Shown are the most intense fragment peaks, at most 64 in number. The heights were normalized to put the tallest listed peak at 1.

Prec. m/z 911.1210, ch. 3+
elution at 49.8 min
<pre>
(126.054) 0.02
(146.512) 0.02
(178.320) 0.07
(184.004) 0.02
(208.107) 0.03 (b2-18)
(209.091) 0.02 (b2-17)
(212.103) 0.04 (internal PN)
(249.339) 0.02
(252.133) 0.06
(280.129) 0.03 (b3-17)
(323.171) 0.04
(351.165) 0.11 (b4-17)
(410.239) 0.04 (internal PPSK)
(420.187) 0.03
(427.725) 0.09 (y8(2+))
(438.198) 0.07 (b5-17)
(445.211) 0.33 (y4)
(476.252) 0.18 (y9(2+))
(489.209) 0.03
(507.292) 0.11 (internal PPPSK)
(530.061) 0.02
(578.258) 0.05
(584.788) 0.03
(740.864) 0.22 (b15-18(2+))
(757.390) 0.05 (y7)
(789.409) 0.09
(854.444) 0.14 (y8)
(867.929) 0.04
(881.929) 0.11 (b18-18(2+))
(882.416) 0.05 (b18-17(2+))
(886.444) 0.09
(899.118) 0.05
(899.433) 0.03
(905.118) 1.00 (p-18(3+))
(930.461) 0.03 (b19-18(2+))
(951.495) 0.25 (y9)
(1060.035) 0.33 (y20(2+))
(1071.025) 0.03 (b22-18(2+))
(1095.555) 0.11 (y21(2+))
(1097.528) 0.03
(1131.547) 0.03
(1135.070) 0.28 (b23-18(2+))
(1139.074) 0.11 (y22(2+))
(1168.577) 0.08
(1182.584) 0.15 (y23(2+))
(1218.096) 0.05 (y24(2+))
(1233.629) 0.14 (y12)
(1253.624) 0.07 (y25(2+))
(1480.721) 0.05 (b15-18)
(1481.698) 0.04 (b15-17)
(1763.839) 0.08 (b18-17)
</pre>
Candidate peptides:
1. QPAASSAPFVRPSSDPNAPPPSKPPTM - 90%
Chemical formula: C120H187N33O38S | Calculated monoisotopic mass: 2730.3435 Da | Precursor error: -0.9 ppm | Intensity explained: 84% | Backbone bonds with an ion: 11 of 26 | Observed mass: 2730.341 Da

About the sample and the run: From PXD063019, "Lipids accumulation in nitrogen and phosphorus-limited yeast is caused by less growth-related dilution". The study's record names Yarrowia lipolytica and Rhodotorula toruloides. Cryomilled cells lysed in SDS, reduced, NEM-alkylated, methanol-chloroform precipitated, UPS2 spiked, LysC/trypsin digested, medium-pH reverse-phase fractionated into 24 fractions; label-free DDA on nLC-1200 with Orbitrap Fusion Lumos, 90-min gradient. Experimental condition: strain: IFO0880; material: cells; method: label-free data-dependent acquisition, Orbitrap Fusion Lumos. The proteins underwent trypsin digestion. Fragmentation mode: HCD.